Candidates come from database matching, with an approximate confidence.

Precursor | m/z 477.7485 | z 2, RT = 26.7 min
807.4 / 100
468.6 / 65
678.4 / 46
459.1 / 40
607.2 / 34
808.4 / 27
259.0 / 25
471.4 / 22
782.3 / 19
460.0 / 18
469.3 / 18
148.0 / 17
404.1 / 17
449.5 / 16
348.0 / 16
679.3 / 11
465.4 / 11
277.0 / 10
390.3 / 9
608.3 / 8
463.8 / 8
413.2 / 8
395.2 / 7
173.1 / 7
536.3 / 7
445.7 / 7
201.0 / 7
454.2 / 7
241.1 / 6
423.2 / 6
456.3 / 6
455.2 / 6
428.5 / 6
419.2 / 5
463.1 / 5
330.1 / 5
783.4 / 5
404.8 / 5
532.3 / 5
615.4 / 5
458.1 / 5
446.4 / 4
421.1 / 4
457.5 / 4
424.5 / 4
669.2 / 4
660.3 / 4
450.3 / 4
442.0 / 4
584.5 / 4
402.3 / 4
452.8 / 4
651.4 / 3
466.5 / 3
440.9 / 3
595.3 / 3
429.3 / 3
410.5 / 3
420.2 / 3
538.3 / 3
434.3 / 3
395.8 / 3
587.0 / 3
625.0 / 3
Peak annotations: 148.0 -> y1 +E, 277.0 -> y2 +E, 348.0 -> y3 +A, 419.2 -> y4 +A, 532.3 -> y5 +L, 669.2 -> y6 +H, 782.3 -> y7 +L, 173.1 -> b2 +TA, 423.2 -> b4 +LH, 536.3 -> b5 +L, 607.2 -> b6 +A, 678.4 -> b7 +A, 807.4 -> b8 +E, 404.1 -> b8++, 259.0 -> y2-H2O, 330.1 -> y3-H2O, 660.3 -> b7-H2O, 468.6 -> p-H2O++, 608.3 -> b6 isotope, 679.3 -> b7 isotope, 783.4 -> y7 isotope, 808.4 -> b8 isotope
Peptide: TALHLAAEE, almost certain
Mods: none | Chemical formula: C41H67N11O15 | Theoretical neutral mass: 953.4818 Da | Intensity explained: 60% | Bond coverage: 7 of 8 | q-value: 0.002 | Observed mass: 953.482 Da

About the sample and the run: Recorded for this sample: run type: standard; material: synthetic tryptic peptide pool. Fragment spectra were generated by CID and measured on Orbitrap Fusion ETD. Expect fragment mass errors of up to 0.5 m/z. The peptides are synthetic standards.